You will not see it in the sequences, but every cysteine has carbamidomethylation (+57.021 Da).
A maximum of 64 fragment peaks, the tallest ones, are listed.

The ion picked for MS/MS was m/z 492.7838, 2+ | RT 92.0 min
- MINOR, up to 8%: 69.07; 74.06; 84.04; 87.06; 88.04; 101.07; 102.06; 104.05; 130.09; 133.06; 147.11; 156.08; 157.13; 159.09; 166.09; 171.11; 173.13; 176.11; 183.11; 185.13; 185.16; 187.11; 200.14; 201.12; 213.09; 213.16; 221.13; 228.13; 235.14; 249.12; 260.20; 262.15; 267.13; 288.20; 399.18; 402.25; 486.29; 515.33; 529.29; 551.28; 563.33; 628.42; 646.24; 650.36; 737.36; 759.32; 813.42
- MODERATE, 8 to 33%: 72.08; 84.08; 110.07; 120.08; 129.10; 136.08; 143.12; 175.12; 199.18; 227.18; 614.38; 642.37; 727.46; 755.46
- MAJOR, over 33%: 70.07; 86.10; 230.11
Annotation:
mz,ion
133.06,y(1) +N
230.11,y(2) +P
529.29,b(4)
642.37,b(5) +L
755.46,b(6) +L
213.09,y(2)-NH3
614.38,a(5)
727.46,a(6)
199.18,internal LL-CO
227.18,internal LL
70.07,imm P
84.04,imm Q-NH3
86.10,imm L/I
87.06,imm N
101.07,imm Q
120.08,imm F
Call: RPFQLLPN [high]
Calculated monoisotopic mass: 983.5553 Da; Intensity explained: 57%; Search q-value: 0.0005; Order taken from the database: R1-Q4

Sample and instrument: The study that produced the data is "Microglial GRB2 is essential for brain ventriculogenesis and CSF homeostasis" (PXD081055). Species of origin: Mus musculus. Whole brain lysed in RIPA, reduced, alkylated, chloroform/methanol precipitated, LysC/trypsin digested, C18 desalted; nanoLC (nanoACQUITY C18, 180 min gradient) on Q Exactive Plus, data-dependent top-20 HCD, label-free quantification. Conditions of this sample: material: whole brain; genotype: microglia-specific Grb2 knockout (Cx3cr1-Cre Grb2 fl/fl); health: hydrocephalus. Proteolytic enzyme: trypsin. For these measurements the instrument was Q Exactive Plus and fragmentation was done by HCD.